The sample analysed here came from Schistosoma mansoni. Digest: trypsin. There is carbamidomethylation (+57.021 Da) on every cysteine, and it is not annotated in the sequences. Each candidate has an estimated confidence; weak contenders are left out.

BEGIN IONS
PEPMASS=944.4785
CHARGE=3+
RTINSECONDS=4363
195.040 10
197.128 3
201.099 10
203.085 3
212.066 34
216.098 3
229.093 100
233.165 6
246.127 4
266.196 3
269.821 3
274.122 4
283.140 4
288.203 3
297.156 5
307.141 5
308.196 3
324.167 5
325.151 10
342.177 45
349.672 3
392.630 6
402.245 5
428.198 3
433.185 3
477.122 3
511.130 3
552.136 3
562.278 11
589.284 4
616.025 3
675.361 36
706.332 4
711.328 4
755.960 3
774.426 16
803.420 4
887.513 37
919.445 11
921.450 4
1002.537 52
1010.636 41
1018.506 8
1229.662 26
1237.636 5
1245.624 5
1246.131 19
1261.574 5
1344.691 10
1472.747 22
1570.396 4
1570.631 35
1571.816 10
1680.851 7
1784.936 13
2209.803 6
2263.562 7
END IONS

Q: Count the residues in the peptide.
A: The peptide has 24 residues.

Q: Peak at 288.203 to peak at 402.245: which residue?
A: With a residue mass of 114.043, asparagine (N) matches the gap of 114.042.

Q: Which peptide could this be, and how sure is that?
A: NNLPPICTHNVVQDNIDLVLCNLR
Match confidence: 99%
Not ruled out: none found

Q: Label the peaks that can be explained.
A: 229.093 b(2) | 1002.537 y(8) | 342.177 b(3) | 887.513 y(7) | 675.361 y(5) | 212.066 b(2)-NH3 | 1229.662 y(10) | 1472.747 y(12) | 774.426 y(6) | 1784.936 y(15) | 562.278 y(4) | 325.151 b(3)-NH3 | 1571.816 y(13) | 201.099 a(2) | 1344.691 y(11) | 402.245 y(3) | 324.167 b(3)-H2O | 1245.624 y(21)^2 | 274.122 int(IC) | 706.332 int(PPICTH) | 246.127 int(IC-CO) | 288.203 y(2) | 308.196 int(LPP)

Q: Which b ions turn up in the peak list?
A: b2 and b3.